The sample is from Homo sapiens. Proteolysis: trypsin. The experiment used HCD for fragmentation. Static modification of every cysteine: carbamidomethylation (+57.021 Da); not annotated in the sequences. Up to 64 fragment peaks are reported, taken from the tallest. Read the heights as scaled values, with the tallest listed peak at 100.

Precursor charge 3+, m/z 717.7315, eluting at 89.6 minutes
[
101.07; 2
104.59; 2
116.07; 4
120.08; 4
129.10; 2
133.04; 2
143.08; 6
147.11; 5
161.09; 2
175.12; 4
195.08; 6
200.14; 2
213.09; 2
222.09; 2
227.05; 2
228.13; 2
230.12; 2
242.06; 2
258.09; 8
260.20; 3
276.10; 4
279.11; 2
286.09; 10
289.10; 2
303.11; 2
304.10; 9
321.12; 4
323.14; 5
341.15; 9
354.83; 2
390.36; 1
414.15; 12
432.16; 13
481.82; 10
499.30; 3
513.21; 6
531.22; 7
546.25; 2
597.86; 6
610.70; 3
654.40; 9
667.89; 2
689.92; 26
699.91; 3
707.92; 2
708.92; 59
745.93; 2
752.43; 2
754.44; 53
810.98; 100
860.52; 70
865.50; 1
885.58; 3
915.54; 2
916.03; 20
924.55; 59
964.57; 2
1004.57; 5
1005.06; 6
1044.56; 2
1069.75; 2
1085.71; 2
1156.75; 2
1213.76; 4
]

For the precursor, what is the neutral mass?
2150.173 Da, the result of (m/z minus 1.00728) times 3.

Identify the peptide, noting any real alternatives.
[Acetyl]-TCQVLEALNVLVNRPNIR (prob. 99%)

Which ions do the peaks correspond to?
101.07 immonium Q, 116.07 a1, 133.04 immonium C(cam), 175.12 y1, 200.14 int. QV-CO, 228.13 int. QV, 276.10 a2, 286.09 b2-H2O, 289.10 int. CQ, 304.10 b2, 414.15 b3-H2O, 432.16 b3, 499.30 y4, 513.21 b4-H2O, 531.22 b4, 597.86 y10++, 654.40 y11++, 689.92 y12++, 745.93 y13-NH3++, 754.44 y13++, 810.98 y14++, 860.52 y15++, 915.54 y16-H2O++, 916.03 y16-NH3++, 924.55 y16++, 964.57 y8-NH3

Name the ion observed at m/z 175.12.
The signal at m/z 175.12 corresponds to y1, namely the last residue (R), charge 1+.

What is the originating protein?
Ubiquitin/ISG15-conjugating enzyme E2 L6 (UBE2L6, O14933), residues 101 to 118.

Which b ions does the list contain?
b2, b3 and b4.